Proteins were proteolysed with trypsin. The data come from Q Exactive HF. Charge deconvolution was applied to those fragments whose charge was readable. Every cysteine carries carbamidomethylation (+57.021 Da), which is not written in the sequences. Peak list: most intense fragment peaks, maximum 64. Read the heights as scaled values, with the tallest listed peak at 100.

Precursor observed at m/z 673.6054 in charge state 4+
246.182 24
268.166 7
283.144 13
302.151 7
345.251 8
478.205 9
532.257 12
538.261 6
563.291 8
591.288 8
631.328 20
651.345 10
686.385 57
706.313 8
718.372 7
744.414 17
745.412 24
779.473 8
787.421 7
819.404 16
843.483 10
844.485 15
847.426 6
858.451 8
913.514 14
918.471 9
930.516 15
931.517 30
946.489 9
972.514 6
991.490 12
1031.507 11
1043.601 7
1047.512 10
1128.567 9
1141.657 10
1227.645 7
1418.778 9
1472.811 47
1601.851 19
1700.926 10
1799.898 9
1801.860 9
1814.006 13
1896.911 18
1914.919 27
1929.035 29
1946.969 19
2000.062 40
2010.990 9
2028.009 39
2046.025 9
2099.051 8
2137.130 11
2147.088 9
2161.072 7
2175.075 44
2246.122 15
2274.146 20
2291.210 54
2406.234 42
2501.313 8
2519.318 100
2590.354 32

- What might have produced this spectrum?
  * TALDGPHADLVEPLRPDDSSLFVVK, 99%

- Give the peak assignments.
  246.18: y2, 268.17: b3-H2O, 345.25: y3, 779.47: y7, 991.49: b10, 1472.81: y13, 1601.85: y14, 1700.93: y15, 1814.01: y16, 1929.04: y17, 2000.06: y18, 2137.13: y19, 2291.21: y21, 2406.23: y22, 2501.31: y23-H2O, 2519.32: y23, 2590.35: y24

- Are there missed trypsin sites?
  Missed cleavages: none.

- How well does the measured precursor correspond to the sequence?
  The theoretical m/z is 673.6052, which gives an error of +0.4 ppm.

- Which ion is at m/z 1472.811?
  The ion y13 accounts for m/z 1472.811: the last 13 residues (PLRPDDSSLFVVK), charge 1+.